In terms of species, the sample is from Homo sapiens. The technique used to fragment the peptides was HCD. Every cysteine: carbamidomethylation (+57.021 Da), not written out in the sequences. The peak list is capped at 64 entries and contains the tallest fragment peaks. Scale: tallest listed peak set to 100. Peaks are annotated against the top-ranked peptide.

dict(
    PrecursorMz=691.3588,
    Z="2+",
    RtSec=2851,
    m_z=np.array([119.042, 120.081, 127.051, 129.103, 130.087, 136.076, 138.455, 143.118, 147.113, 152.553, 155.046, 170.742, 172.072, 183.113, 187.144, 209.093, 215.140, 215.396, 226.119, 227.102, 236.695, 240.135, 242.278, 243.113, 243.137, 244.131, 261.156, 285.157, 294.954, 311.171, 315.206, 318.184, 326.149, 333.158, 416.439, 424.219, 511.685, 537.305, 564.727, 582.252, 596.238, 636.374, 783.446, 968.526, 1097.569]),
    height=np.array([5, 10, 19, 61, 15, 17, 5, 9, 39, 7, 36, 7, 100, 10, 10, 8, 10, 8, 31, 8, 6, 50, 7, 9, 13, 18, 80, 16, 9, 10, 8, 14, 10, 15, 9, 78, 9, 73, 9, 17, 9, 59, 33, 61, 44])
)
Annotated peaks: 120.081 is F immonium, 129.103 is y1-H2O+, 130.087 is y1-NH3+, 136.076 is Y immonium, 147.113 is y1+, 155.046 is b2-NH3+, 172.072 is b2+, 215.140 is internal LE-CO, 243.137 is internal LE, 244.131 is y2-NH3+, 261.156 is y2+, 285.157 is b3+, 318.184 is internal AFV, 333.158 is internal NAF, 424.219 is y3+, 537.305 is y4+, 582.252 is b6-NH3+, 636.374 is y5+, 783.446 is y6+, 968.526 is y8+, 1097.569 is y9+
Shortlist:
* GNLENAFVLYNK | secure, 99%
Modifications: none; Elemental formula: C63H96N16O19; Monoisotopic mass: 1380.7038 Da; Mass error: -0.5 ppm; Bonds covered: 9 of 11; Source protein: AMSH-like protease (STAMBPL1, Q96FJ0); Location: 69-80; Taxon: Homo sapiens; Observed mass: 1380.703 Da